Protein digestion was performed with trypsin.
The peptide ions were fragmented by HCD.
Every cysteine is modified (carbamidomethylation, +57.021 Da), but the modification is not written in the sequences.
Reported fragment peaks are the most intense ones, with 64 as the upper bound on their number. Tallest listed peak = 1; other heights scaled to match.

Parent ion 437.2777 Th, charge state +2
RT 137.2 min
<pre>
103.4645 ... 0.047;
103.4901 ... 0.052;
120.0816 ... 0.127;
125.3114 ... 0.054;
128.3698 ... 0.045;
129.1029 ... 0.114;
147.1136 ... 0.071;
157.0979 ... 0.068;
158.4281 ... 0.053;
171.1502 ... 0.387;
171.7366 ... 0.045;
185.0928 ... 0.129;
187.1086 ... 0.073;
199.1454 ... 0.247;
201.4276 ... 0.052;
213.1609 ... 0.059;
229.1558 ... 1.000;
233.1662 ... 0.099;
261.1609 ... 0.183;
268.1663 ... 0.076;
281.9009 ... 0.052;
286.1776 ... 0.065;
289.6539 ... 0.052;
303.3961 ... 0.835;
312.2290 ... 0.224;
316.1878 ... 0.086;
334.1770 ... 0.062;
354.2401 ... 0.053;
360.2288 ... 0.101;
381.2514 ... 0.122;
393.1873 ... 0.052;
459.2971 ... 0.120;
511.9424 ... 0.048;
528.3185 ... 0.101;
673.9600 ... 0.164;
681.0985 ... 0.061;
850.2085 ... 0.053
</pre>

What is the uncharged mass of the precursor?
The value is 872.541 Da, the product of (m/z − 1.00728) and 2.

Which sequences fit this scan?
VVLFVSPL - 98%

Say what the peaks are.
229.1558 [y2], 316.1878 [y3], 199.1454 [b2], 312.2290 [b3], 459.2971 [b4], 171.1502 [a2], 157.0979 [int. SP-28], 185.0928 [int. SP], 187.1086 [int. VS], 213.1609 [int. VL], 233.1662 [int. LF-28], 261.1609 [int. LF], 334.1770 [int. FVS], 360.2288 [int. VLF], 120.0816 [imm(F)]

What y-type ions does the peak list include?
y2 and y3.

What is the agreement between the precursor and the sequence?
The error is +4.2 ppm, given a calculated m/z of 437.2758.

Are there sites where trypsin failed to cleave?
None present.

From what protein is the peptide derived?
MICOS complex subunit Mic60 (Mitofilin, P91928), residues 74 to 81.